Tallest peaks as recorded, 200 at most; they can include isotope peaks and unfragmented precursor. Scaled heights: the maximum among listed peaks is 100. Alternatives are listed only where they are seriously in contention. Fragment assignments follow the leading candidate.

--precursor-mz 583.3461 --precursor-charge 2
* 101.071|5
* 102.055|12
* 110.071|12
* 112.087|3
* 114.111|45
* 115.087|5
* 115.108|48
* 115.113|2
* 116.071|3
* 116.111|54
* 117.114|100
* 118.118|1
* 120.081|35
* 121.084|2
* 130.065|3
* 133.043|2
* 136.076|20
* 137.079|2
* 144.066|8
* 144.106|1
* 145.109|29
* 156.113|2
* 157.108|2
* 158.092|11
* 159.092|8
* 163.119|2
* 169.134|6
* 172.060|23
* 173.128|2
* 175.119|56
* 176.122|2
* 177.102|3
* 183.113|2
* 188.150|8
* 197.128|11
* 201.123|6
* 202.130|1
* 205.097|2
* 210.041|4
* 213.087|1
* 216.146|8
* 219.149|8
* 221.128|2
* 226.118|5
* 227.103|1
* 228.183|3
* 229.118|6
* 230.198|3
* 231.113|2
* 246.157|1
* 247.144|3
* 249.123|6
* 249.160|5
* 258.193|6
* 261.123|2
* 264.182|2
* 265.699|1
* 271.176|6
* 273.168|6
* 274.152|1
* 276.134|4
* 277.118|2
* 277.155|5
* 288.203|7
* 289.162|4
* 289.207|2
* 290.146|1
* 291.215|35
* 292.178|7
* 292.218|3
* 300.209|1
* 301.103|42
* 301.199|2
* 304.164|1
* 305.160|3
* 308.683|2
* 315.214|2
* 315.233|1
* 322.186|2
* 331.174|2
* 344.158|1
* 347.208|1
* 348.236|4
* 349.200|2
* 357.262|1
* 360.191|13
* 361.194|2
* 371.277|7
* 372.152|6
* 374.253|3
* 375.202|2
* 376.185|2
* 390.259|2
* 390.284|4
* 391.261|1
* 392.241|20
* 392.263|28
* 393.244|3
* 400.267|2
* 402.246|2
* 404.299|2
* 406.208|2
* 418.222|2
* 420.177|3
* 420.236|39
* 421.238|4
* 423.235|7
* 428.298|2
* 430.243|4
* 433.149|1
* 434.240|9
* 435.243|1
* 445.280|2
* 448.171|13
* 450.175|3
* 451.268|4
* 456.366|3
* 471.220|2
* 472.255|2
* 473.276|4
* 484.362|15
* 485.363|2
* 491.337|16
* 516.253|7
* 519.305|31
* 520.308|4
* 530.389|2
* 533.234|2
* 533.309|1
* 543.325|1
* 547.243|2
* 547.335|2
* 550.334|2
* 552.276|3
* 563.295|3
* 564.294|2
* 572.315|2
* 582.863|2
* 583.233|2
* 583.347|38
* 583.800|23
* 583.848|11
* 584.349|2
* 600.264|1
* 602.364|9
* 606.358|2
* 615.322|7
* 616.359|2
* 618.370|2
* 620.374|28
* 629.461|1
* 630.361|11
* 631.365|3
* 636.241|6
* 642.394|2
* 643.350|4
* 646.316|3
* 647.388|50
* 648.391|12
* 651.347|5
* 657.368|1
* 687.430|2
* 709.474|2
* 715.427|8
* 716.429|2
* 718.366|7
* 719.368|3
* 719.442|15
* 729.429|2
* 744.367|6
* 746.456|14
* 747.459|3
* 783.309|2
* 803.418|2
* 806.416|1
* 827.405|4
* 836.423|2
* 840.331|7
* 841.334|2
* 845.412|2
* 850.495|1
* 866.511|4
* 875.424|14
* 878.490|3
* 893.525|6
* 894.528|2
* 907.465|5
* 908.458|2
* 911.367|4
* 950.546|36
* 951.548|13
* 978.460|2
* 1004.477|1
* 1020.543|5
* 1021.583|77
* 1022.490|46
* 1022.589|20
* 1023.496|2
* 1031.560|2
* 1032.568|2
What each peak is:
175.119  y1 +R
288.203  y2 +L
451.268  y3 +Y
550.334  y4 +V
647.388  y5 +P
746.456  y6 +V
893.525  y7 +F
950.546  y8 +G
216.146  b1 +(+144.10)-A
273.168  b2 +G
420.236  b3 +F
519.305  b4 +V
616.359  b5 +P
715.427  b6 +V
878.490  b7 +Y
157.108  y1-H2O
158.092  y1-NH3
271.176  y2-NH3
434.240  y3-NH3
533.309  y4-NH3
630.361  y5-NH3
729.429  y6-NH3
188.150  a1
392.241  a3
687.430  a6
850.495  a7
583.347  precursor²⁺
304.164  int. GFV
360.191  int. PVY
473.276  int. PVYL
112.087  imm R-NH3
120.081  imm F
136.076  imm Y
145.109  whole tag
114.111  tag reporter
115.108  tag reporter
115.113  tag reporter
116.111  tag reporter
117.114  tag reporter
118.118  tag reporter+i
121.084  imm F+i
137.079  imm Y+i
176.122  y1+i
289.207  y2+i
361.194  int. PVY+i
393.244  a3+i
421.238  b3+i
435.243  y3-NH3+i
520.308  b4+i
583.848  precursor²⁺+i
584.349  precursor²⁺+2i
631.365  y5-NH3+i
648.391  y5+i
716.429  b6+i
747.459  y6+i
894.528  y7+i
951.548  y8+i
Hits:
1) (+144.10)-AGFVPVYLR, 99%
Modifications: an iTRAQ 4-plex tag on the N-terminus; Molecular formula: C54[13C]3H88N13[15N]O12; Calculated mass: 1164.6777 Da; Bonds covered: 8 of 8; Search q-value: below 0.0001; Protein: RNA cytidine acetyltransferase (Nat10, Q8K224); Protein's organism: Mus musculus; Neutral mass: 1164.678 Da

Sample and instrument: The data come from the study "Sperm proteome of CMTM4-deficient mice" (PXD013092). The sample was taken from Mus musculus. Experimental condition: material: sperm; itraq mix: Cmtm4 knockout and wild type. Proteins were cut into peptides with trypsin. Which instrument? Q Exactive.